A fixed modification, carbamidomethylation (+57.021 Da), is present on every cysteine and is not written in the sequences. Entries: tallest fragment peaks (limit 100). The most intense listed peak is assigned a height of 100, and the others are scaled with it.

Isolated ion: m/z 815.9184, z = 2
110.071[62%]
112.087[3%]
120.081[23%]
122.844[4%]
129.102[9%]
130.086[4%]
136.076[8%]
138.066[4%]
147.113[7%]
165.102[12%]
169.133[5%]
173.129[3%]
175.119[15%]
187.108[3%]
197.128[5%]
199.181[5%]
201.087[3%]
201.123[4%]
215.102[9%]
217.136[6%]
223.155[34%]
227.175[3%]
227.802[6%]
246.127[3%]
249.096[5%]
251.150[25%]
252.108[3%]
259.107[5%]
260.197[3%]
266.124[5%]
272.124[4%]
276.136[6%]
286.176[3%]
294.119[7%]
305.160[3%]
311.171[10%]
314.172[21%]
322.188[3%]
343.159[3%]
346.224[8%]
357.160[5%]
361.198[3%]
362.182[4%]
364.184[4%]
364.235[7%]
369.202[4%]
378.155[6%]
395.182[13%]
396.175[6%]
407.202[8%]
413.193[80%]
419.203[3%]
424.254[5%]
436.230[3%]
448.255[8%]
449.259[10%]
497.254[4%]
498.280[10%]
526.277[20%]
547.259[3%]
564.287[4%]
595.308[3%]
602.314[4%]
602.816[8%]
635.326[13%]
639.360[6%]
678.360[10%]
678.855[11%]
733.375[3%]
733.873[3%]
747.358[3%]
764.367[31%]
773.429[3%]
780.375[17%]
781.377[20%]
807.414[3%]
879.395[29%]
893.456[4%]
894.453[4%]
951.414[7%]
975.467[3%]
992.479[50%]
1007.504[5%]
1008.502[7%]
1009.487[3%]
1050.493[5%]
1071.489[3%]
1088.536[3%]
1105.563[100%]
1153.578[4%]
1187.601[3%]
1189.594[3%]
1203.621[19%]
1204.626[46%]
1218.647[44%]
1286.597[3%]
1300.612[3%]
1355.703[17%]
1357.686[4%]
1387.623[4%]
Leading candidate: FQHIIIDEAQNFR, 99%
PTMs: none | Calculated mass: 1629.8263 Da | Error: -2.5 ppm | Bonds covered: 11 of 12 | Stretches of unproven order: F1-Q2
Peak labels: 175.12 [y1]; 322.19 [y2]; 436.23 [y3]; 564.29 [y4]; 635.33 [y5]; 764.37 [y6]; 879.40 [y7]; 992.48 [y8]; 1105.56 [y9]; 1218.65 [y10]; 1355.70 [y11]; 678.36 [y11^2]; 276.14 [b2]; 413.19 [b3]; 526.28 [b4]; 639.36 [b5]; 305.16 [y2-17]; 419.20 [y3-17]; 547.26 [y4-17]; 1088.54 [y9-17]; 733.38 [y12-18^2]; 733.87 [y12-17^2]; 259.11 [b2-17]; 395.18 [b3-18]; 498.28 [a4]; 807.41 [prec-17^2]; 199.18 [int II-28]; 201.09 [int EA]; 223.16 [int HI-28]; 227.18 [int II]; 251.15 [int HI]; 266.12 [int QH]; 364.24 [int HII]; 110.07 [imm. H]; 112.09 [imm. R-17]; 120.08 [imm. F]

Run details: Species: Mus musculus. The protease here was trypsin. Measured on Orbitrap Exploris 480 (HCD).